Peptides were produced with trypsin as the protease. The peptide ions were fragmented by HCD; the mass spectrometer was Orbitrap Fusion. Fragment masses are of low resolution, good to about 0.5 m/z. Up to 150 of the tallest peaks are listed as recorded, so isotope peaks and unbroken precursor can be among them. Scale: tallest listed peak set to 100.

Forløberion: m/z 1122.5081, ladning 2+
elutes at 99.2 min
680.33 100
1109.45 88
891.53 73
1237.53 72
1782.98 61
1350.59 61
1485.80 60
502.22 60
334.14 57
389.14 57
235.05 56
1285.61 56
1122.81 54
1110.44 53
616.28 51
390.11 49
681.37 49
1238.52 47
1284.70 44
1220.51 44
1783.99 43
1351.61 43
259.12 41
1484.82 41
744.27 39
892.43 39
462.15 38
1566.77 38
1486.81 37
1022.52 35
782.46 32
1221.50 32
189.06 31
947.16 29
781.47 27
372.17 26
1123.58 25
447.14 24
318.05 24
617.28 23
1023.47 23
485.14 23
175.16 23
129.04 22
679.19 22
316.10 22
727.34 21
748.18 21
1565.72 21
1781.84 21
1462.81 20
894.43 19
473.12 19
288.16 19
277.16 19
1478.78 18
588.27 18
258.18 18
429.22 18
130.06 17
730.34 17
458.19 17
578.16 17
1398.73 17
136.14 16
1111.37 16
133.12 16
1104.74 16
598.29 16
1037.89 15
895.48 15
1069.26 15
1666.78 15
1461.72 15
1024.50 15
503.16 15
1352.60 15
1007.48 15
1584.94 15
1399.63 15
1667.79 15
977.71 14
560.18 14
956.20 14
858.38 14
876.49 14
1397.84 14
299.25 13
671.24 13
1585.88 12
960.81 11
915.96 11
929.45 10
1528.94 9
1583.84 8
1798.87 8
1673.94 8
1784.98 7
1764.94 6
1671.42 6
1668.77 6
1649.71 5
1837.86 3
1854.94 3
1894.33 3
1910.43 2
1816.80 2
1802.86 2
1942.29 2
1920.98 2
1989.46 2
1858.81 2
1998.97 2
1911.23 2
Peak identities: 129.04 y1-18 | 189.06 b2 | 258.18 y2-17 | 318.05 b3 | 372.17 y4-17 | 389.14 y4 | 429.22 b4-18 | 447.14 b4 | 485.14 y5-17 | 502.22 y5 | 503.16 y5 M+1 | 560.18 b5-18 | 578.16 b5 | 598.29 y6-18 | 616.28 y6 | 617.28 y6 M+1 | 679.19 b6 | 727.34 y7-17 | 744.27 y7 | 748.18 b7-18 | 891.53 y8 | 892.43 y8 M+1 | 1007.48 b9 | 1022.52 y9 | 1023.47 y9 M+1 | 1109.45 y10 | 1110.44 y10 M+1 | 1220.51 y11-17 | 1221.50 y11-17 M+1 | 1237.53 y11 | 1238.52 y11 M+1 | 1350.59 y12 | 1351.61 y12 M+1 | 1461.72 y13-17 | 1478.78 y13 | 1565.72 y14 | 1649.71 y15-17 | 1666.78 y15 | 1667.79 y15 M+1 | 1837.86 b16-18
Top candidate: GMEEMTSQLQSMFQNLGGQK, probability 99%
Modifications: none; Formula: C92H150N26O33S3; Precursor mass error: -0.2 ppm; Intensity explained: 44%; Bond coverage: 15 of 19; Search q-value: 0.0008; Residues the ladder does not order: G1-M2, G17-K20